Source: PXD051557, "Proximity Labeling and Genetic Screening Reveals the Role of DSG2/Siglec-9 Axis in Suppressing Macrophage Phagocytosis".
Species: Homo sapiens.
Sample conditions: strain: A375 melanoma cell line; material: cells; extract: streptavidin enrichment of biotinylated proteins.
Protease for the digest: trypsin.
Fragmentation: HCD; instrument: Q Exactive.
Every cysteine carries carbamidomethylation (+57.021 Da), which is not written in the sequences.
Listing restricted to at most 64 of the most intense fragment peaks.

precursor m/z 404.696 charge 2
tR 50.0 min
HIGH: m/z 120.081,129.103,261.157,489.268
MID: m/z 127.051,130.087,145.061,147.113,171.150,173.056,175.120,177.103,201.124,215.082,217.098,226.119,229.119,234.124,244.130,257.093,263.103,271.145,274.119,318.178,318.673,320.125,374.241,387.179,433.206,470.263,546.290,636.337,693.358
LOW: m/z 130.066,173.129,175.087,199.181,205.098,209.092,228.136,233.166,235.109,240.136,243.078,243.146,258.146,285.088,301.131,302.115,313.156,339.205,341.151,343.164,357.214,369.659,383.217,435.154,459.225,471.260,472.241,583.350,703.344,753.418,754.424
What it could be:
1. DGFDLNK (prob. 0.99)
Mods: none
Molecular formula: C35H53N9O13
Share of listed intensity explained: 65%
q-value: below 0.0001
Protein match: Interleukin-13 receptor subunit alpha-2 (IL13RA2, Q14627)
Location: 93-99
Observed mass: 807.377 Da
Order not fixed by the main ion series: none
Ion assignments: 120.081 [imm. F], 129.103 [y1-H2O], 130.087 [y1-NH3], 145.061 [a2], 147.113 [y1], 173.056 [b2], 177.103 [int. GF-CO], 201.124 [int. DL-CO], 205.098 [int. GF], 228.136 [int. LN], 229.119 [int. DL], 235.109 [int. FD-CO], 243.146 [y2-H2O], 244.130 [y2-NH3], 261.157 [y2], 263.103 [int. FD], 302.115 [b3-H2O], 318.673 [y5^2], 320.125 [b3], 343.164 [int. DLN], 357.214 [y3-NH3], 374.241 [y3], 435.154 [b4], 471.260 [y4-H2O], 472.241 [y4-NH3], 489.268 [y4], 636.337 [y5], 693.358 [y6]